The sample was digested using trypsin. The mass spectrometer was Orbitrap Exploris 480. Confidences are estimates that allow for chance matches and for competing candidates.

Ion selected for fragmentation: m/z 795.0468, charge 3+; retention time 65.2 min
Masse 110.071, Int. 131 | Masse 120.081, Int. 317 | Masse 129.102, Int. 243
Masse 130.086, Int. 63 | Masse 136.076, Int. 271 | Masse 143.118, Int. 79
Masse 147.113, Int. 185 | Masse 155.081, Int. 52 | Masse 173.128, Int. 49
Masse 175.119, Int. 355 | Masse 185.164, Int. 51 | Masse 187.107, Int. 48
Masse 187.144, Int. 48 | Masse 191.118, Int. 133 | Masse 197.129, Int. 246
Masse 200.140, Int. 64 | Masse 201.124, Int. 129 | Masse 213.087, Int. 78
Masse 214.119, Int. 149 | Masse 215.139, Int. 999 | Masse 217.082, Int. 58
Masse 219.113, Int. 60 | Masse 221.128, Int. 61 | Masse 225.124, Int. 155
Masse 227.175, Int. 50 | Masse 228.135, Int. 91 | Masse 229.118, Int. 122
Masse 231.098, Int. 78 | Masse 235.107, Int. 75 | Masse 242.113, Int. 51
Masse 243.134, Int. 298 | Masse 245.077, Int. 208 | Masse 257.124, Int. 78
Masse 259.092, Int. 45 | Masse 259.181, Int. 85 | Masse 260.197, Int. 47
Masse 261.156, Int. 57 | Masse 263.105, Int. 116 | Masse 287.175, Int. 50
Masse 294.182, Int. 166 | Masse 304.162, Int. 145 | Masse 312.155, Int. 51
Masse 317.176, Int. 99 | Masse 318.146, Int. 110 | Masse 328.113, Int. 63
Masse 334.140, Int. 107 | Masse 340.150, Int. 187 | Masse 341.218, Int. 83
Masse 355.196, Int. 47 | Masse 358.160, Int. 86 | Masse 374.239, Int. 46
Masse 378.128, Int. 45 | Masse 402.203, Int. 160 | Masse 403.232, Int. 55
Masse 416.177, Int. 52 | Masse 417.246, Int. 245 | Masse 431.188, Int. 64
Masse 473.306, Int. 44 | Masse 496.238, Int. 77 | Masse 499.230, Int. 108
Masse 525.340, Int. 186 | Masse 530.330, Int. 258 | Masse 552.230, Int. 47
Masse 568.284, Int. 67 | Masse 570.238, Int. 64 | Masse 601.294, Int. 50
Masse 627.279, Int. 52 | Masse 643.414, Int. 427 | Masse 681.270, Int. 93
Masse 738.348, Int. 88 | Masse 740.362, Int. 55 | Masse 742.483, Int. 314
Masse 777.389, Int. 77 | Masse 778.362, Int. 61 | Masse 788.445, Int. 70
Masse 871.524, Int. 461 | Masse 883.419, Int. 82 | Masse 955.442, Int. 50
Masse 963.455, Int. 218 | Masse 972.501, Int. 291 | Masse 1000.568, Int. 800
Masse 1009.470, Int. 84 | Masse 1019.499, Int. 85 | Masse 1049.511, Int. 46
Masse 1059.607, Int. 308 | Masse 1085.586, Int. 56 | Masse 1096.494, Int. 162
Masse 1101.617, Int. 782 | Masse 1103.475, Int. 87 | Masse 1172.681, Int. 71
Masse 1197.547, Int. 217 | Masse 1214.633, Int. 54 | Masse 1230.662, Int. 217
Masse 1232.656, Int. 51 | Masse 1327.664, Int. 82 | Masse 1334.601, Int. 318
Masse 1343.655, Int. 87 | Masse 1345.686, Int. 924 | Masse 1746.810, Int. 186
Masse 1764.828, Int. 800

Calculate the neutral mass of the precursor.
With 1.00728 as the proton mass, (m/z − 1.00728) × 3 = 2382.119 Da.

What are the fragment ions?
y1 +K 147.113, y2 +F 294.182, y4 +SD 496.238, y5 +M 627.279, y6 +L 740.362, y9 +GPD 1009.470, y10 +S 1096.494, y11 +T 1197.547, y12 +H 1334.601, y16 1764.828, b2 +EI 243.134, y1-H2O 129.102, y1-NH3 130.086, y16-H2O 1746.810, y17-H2O 2+ 955.442, b2-H2O 225.124, b5-H2O 601.294, a2 215.139, int. SGP 242.113, int. YPG 318.146, int. PGYIH 568.284, immonium H 110.071, immonium F 120.081, immonium Y 136.076

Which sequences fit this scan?
EIVNYPGYIHTSGPDLMSDFK
Confidence: 99%
Probably mixed in: EIDETEEVLLLER/2 at m/z 794.41, with y1 175.119, y2 304.162, b3 358.160, y3 417.246, y4 530.330, y5 643.414, y6 742.483, y7 871.524, y8 1000.568, y9 1101.617, y10 1230.662, y11 1345.686